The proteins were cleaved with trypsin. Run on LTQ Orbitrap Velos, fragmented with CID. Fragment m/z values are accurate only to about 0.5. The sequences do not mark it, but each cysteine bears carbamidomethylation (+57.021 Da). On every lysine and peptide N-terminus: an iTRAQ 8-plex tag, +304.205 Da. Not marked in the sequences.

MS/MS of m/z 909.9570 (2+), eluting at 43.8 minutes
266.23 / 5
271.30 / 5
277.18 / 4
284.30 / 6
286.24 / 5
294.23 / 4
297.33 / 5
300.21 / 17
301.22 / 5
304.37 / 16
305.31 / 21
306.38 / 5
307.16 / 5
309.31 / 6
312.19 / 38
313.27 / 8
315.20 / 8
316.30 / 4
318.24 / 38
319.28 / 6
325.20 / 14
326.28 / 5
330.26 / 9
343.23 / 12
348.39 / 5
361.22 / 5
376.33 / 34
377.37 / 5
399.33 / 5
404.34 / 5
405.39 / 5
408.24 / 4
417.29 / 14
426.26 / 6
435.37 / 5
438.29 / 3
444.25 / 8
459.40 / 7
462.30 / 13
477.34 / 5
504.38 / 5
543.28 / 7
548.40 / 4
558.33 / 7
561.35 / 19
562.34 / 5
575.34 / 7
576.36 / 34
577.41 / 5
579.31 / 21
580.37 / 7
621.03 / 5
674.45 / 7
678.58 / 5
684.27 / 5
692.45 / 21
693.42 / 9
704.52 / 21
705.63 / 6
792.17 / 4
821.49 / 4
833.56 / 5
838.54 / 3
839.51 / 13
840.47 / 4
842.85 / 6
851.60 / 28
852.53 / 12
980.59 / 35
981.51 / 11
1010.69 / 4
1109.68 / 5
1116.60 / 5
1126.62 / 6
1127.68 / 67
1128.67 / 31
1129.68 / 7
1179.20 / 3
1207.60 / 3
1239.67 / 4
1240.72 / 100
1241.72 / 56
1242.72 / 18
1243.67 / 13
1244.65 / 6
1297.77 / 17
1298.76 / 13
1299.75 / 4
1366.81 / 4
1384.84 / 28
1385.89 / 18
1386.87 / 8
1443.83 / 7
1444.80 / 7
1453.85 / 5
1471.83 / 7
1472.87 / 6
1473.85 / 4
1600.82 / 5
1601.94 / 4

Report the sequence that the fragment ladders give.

With a charge of 2+, the precursor at m/z 909.9570 amounts to 1817.899 Da as a neutral molecule.

y-ion series, C-terminus onward, starting at 19.018 (water plus a proton):
y(n) 435.37: +416.35 = a stretch of undetermined residues
y(n) 579.31: +143.94 = tentatively G + S, order unknown
y(n) 692.45: +113.14 = L/I
y(n) 839.51: +147.06 = F
y(n) 1243.67: +404.16 = a stretch of undetermined residues
Step from the last y ion to MH+: 575.24 = tentatively D + R, after taking off the terminal +304.21, order unknown

b ions, from the N-terminus, starting at a proton (1.007):
b1 376.33: +375.32 = A with the terminal +304.21
b2 477.34: +101.01 = T
b3 576.36: +99.02 = V
b4 704.52: +128.16 = Q
b5 851.60: +147.08 = a mass that would fit F, or M(+15.99)
b6 980.59: +128.99 = E
b7 1127.68: +147.09 = F
b8 1240.72: +113.04 = L/I
b9 1297.77: +57.05 = G
b10 1384.84: +87.07 = S
b11 1471.83: +86.99 = S
b12 1600.82: +128.99 = E
Remainder from the last b ion to MH+ minus water: 200.08 = tentatively A + E, or L/I + S, or T + V, order unknown

Result: ATVQ(147.08 Da)EFLGSSE(200.08 Da), incomplete where a mass is shown. Any L could be I.

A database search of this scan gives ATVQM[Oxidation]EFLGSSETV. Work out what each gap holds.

M[Oxidation] accounts for the 147.08 gap (calc. 147.035).
TV accounts for the 200.08 gap (calc. 200.116).
The peptide's calculated mass is 1817.902 Da.

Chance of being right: 0.99
Interpreted peaks: [(330.26, "y3-H2O"), (376.33, "b1"), (377.37, "b1 isotope"), (417.29, "y4-H2O"), (435.37, "y4"), (459.40, "b2-H2O"), (477.34, "b2"), (504.38, "y5-H2O"), (548.40, "a3"), (561.35, "y6-H2O"), (576.36, "b3"), (577.41, "b3 isotope"), (579.31, "y6"), (580.37, "y6 isotope"), (674.45, "y7-H2O"), (692.45, "y7"), (693.42, "y7 isotope"), (704.52, "b4"), (705.63, "b4 isotope"), (821.49, "y8-H2O"), (833.56, "b5-H2O"), (839.51, "y8"), (840.47, "y8 isotope"), (851.60, "b5"), (852.53, "b5 isotope"), (980.59, "b6"), (981.51, "b6 isotope"), (1109.68, "b7-H2O"), (1127.68, "b7"), (1128.67, "b7 isotope"), (1240.72, "b8"), (1241.72, "b8 isotope"), (1243.67, "y11"), (1244.65, "y11 isotope"), (1297.77, "b9"), (1298.76, "b9 isotope"), (1366.81, "b10-H2O"), (1384.84, "b10"), (1385.89, "b10 isotope"), (1453.85, "b11-H2O"), (1471.83, "b11"), (1472.87, "b11 isotope"), (1600.82, "b12"), (1601.94, "b12 isotope")]